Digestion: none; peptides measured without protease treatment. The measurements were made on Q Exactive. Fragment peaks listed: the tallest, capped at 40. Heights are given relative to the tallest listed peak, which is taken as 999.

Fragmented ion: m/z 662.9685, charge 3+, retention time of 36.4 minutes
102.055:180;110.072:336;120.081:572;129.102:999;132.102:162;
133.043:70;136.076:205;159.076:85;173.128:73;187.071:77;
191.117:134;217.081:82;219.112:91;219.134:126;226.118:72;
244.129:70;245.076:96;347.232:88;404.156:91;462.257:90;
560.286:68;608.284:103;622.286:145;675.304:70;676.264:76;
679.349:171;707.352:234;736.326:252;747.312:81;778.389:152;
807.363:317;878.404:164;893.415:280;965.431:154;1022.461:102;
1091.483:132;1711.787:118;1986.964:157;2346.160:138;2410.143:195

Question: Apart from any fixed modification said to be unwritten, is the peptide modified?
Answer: Yes, specifically carbamidomethylation on C5 and carbamidomethylation on C14.

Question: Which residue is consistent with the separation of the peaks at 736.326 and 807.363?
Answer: A residue mass of 71.037, that of alanine (A), matches the observed gap of 71.037.

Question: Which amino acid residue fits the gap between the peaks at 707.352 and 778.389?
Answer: Here the gap is 71.037, a match for alanine (A) with its residue mass of 71.037.

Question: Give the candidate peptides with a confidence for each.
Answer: FAKTC[+57.0215]VADESAANC[+57.0215]DKSL
Estimated confidence: almost certain

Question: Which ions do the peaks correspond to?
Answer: 102.055 is Imm-E | 120.081 is Imm-F | 132.102 is y1 | 133.043 is Imm-C(cam) | 159.076 is int(SA) | 187.071 is int(AD) | 191.117 is a2 | 217.081 is int(ES) | 219.112 is b2 | 219.134 is y2 | 244.129 is int(DK) | 245.076 is int(DE) | 347.232 is y3 | 404.156 is int(C[+57.0215]DK) | 462.257 is y4 | 608.284 is b5 | 622.286 is y5 | 707.352 is b6 | 736.326 is y6 | 778.389 is b7 | 807.363 is y7 | 878.404 is y8 | 893.415 is b8 | 965.431 is y9 | 1022.461 is b9 | 1091.483 is b10-H2O

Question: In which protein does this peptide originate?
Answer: Albumin (Alb, P07724), residues 73 to 90.

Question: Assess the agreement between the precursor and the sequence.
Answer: Computed m/z 662.9680, giving +0.7 ppm error.

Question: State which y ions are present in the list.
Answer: y1, y2, y3, y4, y5, y6, y7, y8 and y9.